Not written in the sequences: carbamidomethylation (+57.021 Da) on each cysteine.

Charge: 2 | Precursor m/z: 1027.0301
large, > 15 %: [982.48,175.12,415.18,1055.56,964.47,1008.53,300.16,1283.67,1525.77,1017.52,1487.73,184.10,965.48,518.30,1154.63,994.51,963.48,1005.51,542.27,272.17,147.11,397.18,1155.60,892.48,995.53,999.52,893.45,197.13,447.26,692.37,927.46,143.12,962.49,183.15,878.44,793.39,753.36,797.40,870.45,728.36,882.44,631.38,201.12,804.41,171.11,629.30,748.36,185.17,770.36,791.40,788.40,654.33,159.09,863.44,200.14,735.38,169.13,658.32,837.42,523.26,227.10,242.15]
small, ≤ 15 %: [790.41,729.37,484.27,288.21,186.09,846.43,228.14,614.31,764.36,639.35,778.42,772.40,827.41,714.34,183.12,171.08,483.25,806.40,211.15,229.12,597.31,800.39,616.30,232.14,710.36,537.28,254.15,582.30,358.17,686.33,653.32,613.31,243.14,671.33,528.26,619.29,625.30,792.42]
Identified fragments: 147.11 is y1, 200.14 is y2-H2O, 201.12 is y2-NH3, 300.16 is b2, 415.18 is b3, 447.26 is y5, 518.30 is y6, 528.26 is b4, 631.38 is y7, 753.36 is b6-NH3, 770.36 is b6, 892.48 is y9, 982.48 is y17-H2O²⁺, 1055.56 is y10, 1154.63 is y11, 1283.67 is y12, 1525.77 is y14
Best match: AK(succ)DINQEVYNFLATAGAK
Assignment confidence: probable, 90%
Other contenders: none found
Mods: succinylation on K2
Elemental formula: C91H141N23O31
Precursor mass error: +14.2 ppm
Matched intensity: 27%
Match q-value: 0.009
Residues the ladder does not order: A1-K2, N5-Q6, N10-F11, T14-A17

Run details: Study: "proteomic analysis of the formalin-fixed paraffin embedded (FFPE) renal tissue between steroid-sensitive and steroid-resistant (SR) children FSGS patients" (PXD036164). The sample was sourced from Homo sapiens. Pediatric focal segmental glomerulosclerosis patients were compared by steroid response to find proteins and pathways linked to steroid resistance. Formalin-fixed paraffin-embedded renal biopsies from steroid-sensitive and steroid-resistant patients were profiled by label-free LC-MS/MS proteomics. Conditions of this sample: material: kidney biopsy, formalin-fixed paraffin-embedded; clinical group: focal segmental glomerulosclerosis (children). The protein sample was treated with trypsin for digestion. Measured on Q Exactive HF (HCD).